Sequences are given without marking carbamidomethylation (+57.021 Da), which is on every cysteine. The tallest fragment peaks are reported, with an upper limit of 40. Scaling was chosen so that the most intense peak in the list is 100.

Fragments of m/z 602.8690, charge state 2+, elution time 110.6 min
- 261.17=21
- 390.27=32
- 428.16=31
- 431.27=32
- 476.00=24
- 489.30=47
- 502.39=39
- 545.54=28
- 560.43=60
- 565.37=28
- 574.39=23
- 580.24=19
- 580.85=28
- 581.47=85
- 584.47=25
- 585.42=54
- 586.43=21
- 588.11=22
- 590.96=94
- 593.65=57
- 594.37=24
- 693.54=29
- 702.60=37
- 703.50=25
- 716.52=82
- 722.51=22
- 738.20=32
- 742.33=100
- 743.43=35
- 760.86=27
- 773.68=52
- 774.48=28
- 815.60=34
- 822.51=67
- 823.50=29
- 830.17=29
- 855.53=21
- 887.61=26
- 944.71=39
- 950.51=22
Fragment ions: 716.52: y6, 593.65: precursor-18^2, 489.30: b4, 944.71: y8, 502.39: y4, 815.60: y7, 431.27: y3, 390.27: b3, 887.61: b8, 703.50: b6, 584.47: b5-18, 574.39: a5, 261.17: b2
Candidate sequences: {"LFEVITALK[Carbamyl]K": "85%", "anything else": "15%"}
Modifications: carbamylation on K9
Chemical formula: C57H97N13O15
Error: +0.6 ppm
Explained intensity: 32%
Bond coverage: 6 of 9
Protein match: Ribose import ATP-binding protein RbsA (rbsA, P36947)
Order taken from the database: L1-F2, I5-T6, K9-K10

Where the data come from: Sampled organism(s): Bacillus subtilis subsp. subtilis str. 168. Conditions of this sample: strain: 168 trp+; material: cells; extract: Lys-C digest; method: LTQ Orbitrap Elite, CID. For these spectra the fragmentation method was CID. Fragment masses are of low resolution, good to about 0.5 m/z.